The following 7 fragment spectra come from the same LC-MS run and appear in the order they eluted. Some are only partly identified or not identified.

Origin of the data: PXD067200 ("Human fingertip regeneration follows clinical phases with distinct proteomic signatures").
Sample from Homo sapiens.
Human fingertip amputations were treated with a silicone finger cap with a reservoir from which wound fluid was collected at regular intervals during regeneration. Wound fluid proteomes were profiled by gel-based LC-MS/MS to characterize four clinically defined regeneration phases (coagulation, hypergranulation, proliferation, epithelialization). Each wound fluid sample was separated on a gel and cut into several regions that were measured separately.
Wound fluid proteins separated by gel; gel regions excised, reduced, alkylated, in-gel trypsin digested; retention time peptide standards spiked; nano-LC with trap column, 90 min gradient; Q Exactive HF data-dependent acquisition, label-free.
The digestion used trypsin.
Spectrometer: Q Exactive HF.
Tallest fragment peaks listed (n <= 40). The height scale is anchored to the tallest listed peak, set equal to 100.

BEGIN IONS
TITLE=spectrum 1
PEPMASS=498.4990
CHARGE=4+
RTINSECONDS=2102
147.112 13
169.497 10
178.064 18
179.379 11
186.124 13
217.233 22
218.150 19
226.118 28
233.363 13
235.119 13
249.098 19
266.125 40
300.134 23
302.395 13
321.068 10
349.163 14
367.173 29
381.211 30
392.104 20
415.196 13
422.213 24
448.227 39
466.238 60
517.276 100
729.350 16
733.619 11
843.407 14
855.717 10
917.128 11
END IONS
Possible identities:
  HQTVPQNTGGKNPDPW(ox)AK, 35%
  HQTVPQNTGGKNPDP(ox)WAK, 5%
Labelled peaks, taking the likeliest candidate: 147.112 [y1] | 218.150 [y2] | 517.276 [y4] | 729.350 [y6] | 843.407 [y7] | 266.125 [b2] | 367.173 [b3] | 466.238 [b4] | 249.098 [b2-NH3] | 349.163 [b3-H2O] | 448.227 [b4-H2O] | 186.124 [internal GK] | 226.118 [internal PQ] | 300.134 [internal PW(ox)]

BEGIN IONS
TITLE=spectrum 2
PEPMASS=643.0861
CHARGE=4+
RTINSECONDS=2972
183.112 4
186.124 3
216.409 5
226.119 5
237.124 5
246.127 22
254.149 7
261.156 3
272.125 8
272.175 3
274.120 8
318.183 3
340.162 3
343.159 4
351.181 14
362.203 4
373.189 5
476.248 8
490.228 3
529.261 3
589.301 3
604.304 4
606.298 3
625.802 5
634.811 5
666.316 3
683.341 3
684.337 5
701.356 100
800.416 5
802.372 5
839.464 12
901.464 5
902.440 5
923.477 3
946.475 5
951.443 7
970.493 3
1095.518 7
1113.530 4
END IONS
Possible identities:
  C(cam)LVEKGDVAFVK(cam)HQTVPQNTGGK, 35%
  C(cam)LVEKGDVAFVKH(cam)QTVPQNTGGK, 35%
Labelled peaks, taking the likeliest candidate: 261.156 [y3] | 362.203 [y4] | 476.248 [y5] | 604.304 [y6] | 701.356 [y7] | 351.181 [y7^2] | 800.416 [y8] | 901.464 [y9] | 970.493 [y18^2] | 274.120 [b2] | 373.189 [b3] | 802.372 [b7] | 186.124 [y2-H2O] | 683.341 [y7-H2O] | 684.337 [y7-NH3] | 246.127 [a2] | 226.119 [internal PQ] | 272.125 [internal GDV] | 340.162 [internal PQN] | 343.159 [internal GDVA]

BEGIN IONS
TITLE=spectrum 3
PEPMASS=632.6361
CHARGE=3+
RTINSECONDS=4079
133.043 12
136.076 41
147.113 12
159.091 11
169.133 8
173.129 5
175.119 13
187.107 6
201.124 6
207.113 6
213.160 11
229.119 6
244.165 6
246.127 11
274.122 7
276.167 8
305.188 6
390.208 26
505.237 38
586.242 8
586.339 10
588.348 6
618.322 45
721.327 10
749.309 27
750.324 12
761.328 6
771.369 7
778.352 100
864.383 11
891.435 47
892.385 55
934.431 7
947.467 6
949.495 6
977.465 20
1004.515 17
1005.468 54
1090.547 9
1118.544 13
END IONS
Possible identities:
  ADRDQYE(me)LLC(cam)LDNTR, 80%
Labelled peaks: 175.119 [y1] | 276.167 [y2] | 390.208 [y3] | 505.237 [y4] | 618.322 [y5] | 778.352 [y6] | 891.435 [y7] | 1004.515 [y8] | 749.309 [b6] | 892.385 [b7] | 1005.468 [b8] | 1118.544 [b9] | 761.328 [y6-NH3] | 721.327 [a6] | 864.383 [a7] | 977.465 [a8] | 1090.547 [a9] | 201.124 [internal LD-CO] | 229.119 [internal LD] | 246.127 [internal LC(cam)-CO] | 274.122 [internal LC(cam)] | 133.043 [immonium C(cam)] | 136.076 [immonium Y]

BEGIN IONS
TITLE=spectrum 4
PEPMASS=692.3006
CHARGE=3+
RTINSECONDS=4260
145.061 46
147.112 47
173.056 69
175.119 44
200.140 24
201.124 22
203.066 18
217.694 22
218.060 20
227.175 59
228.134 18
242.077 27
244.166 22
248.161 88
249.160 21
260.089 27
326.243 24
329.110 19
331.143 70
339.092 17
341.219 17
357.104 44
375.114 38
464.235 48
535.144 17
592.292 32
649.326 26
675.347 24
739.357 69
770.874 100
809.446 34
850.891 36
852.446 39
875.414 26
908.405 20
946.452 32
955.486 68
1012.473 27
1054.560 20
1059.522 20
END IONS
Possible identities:
  NGSDC(cam)PDK(ac)FC(cam)LFQSETK, 20%
  (ac)-NGSDC(cam)PDKFC(cam)LFQSETK, 15%
Labelled peaks, taking the likeliest candidate: 147.112 [y1] | 248.161 [y2] | 464.235 [y4] | 592.292 [y5] | 739.357 [y6] | 852.446 [y7] | 1012.473 [y8] | 242.077 [b3-NH3] | 357.104 [b4-NH3] | 260.089 [internal GSD]

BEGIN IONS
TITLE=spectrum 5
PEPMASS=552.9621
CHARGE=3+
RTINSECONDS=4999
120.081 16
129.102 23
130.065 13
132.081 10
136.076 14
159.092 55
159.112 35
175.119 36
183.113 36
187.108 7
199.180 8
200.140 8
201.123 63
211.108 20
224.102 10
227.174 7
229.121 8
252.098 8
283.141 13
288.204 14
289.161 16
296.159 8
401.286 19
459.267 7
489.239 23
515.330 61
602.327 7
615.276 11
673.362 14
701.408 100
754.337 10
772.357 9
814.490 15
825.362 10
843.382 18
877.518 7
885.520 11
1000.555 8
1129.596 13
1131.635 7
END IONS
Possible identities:
  (ac)-SVNGKEDAIWNLLR, 80%
  SVNGK(ac)EDAIWNLLR, 10%
Protein's organism: Homo sapiens
Labelled peaks, taking the likeliest candidate: 175.119 [y1] | 288.204 [y2] | 401.286 [y3] | 515.330 [y4] | 701.408 [y5] | 814.490 [y6] | 885.520 [y7] | 1000.555 [y8] | 1129.596 [y9] | 229.121 [b2] | 843.382 [b8] | 211.108 [b2-H2O] | 754.337 [b7-H2O] | 201.123 [a2] | 199.180 [internal LL-CO] | 227.174 [internal LL] | 159.092 [immonium W]

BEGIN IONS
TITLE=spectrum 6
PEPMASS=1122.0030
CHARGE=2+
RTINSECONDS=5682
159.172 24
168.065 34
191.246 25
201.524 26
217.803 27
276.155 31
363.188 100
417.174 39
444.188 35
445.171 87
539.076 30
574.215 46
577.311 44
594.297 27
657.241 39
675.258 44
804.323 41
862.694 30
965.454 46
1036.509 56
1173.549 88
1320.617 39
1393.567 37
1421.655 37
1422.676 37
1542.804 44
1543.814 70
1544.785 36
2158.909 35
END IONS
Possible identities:
  EFN(-nh3)AETFTFHADIC(cam)TLSEK, 45%
Labelled peaks: 276.155 [y2] | 363.188 [y3] | 577.311 [y5] | 965.454 [y8] | 1036.509 [y9] | 1173.549 [y10] | 1320.617 [y11] | 1421.655 [y12] | 445.171 [b4] | 574.215 [b5] | 675.258 [b6] | 1393.567 [b12] | 657.241 [b6-H2O] | 804.323 [b7-H2O] | 417.174 [a4]

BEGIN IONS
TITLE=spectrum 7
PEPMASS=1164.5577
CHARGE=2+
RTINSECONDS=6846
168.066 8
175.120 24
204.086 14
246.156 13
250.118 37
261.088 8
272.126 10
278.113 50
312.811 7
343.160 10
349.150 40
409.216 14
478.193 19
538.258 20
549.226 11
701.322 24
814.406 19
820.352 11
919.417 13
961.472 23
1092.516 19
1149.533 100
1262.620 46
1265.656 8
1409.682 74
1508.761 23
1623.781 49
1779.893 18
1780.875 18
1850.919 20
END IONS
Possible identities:
  NYAEAK(fo)DVFLGMFLYEYAR, 90%
Modifications: formylation on K6 | Formula: C109H154N24O31S | Calculated mass: 2327.0933 Da | Matched intensity: 93% | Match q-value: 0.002 | Protein's organism: Homo sapiens | Stretches of unproven order: N1-Y2
Labelled peaks: 175.120 [y1] | 246.156 [y2] | 409.216 [y3] | 538.258 [y4] | 701.322 [y5] | 814.406 [y6] | 961.472 [y7] | 1092.516 [y8] | 1149.533 [y9] | 1262.620 [y10] | 1409.682 [y11] | 1508.761 [y12] | 1623.781 [y13] | 1779.893 [y14] | 1850.919 [y15] | 278.113 [b2] | 349.150 [b3] | 478.193 [b4] | 549.226 [b5] | 820.352 [b7] | 919.417 [b8] | 261.088 [b2-NH3] | 250.118 [a2] | 272.126 [internal K(fo)D] | 343.160 [internal AK(fo)D]